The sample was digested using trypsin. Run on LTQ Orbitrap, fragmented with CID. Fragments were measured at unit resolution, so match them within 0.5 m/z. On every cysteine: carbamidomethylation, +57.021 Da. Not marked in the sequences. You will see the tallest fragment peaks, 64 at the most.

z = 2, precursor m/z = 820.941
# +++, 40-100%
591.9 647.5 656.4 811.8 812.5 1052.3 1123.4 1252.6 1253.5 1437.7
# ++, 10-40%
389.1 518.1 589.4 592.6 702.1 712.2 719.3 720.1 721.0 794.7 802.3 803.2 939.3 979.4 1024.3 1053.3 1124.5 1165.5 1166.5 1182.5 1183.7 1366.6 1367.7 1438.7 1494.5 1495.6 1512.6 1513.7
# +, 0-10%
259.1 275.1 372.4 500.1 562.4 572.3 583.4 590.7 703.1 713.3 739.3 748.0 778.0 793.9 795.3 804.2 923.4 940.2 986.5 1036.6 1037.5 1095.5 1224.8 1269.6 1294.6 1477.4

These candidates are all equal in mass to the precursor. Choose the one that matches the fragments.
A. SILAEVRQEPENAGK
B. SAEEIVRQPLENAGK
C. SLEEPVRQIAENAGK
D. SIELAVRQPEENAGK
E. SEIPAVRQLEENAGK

C, namely SLEEPVRQIAENAGK.

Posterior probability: 99%
Ion assignments:
1252.6	b11
656.4	y12++
1052.3	b9
1437.7	b13
1123.4	b10
591.9	y11++
811.8	parent-H2O++
1253.5	b11 13C
647.5	y12-H2O++
1182.5	y11
589.4	y6
1053.3	b9 13C
721.0	y13++
1494.5	b14
389.1	y4
1495.6	b14 13C
1438.7	b13 13C
1366.6	b12
518.1	y5
719.3	b13++
1124.5	b10 13C
939.3	b8
1367.7	b12 13C
702.1	y7
1095.5	a10
1294.6	y12-NH3
986.5	y9
562.4	b10++
572.3	y6-NH3
500.1	y5-H2O
275.1	y3
748.0	b14++
940.2	b8 13C
703.1	y7 13C